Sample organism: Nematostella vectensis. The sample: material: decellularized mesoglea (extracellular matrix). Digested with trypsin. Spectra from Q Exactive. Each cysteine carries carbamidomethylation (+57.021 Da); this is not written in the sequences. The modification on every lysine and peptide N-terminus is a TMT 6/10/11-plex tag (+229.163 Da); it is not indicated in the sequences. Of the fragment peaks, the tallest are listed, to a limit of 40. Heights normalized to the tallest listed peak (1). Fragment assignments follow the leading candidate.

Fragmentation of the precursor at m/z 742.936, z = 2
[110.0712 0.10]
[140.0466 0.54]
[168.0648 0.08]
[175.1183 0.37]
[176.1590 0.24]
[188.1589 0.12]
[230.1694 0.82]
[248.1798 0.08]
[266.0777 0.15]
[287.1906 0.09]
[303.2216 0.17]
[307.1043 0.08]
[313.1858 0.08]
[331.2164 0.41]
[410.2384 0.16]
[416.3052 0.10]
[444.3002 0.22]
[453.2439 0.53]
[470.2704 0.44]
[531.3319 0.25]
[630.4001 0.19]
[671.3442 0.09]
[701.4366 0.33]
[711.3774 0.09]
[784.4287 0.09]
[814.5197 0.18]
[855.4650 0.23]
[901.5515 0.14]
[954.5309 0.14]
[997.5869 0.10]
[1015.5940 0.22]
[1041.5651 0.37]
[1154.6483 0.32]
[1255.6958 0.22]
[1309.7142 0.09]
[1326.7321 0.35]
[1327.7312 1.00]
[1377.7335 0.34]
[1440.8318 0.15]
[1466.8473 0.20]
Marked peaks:
175.1183	y1
230.1694	whole tag
303.2216	a1
331.2164	b1
416.3052	a2
444.3002	b2
453.2439	y4-NH3
470.2704	y4
531.3319	b3
630.4001	b4
671.3442	y6
701.4366	b5
784.4287	y7
814.5197	b6
855.4650	y8
901.5515	b7
954.5309	y9
997.5869	b8-H2O
1015.5940	b8
1041.5651	y10
1154.6483	y11
What it could be: {"TISVALSNPPTR": 0.99}
PTMs: only the fixed ones
Formula: C62[13C]4H114N17[15N]O20
Calculated monoisotopic mass: 1483.8561 Da
Intensity explained: 58%
Bonds covered: 9 of 11
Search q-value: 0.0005
Measured neutral mass: 1483.857 Da
Residues whose order the peaks leave open: P9-T11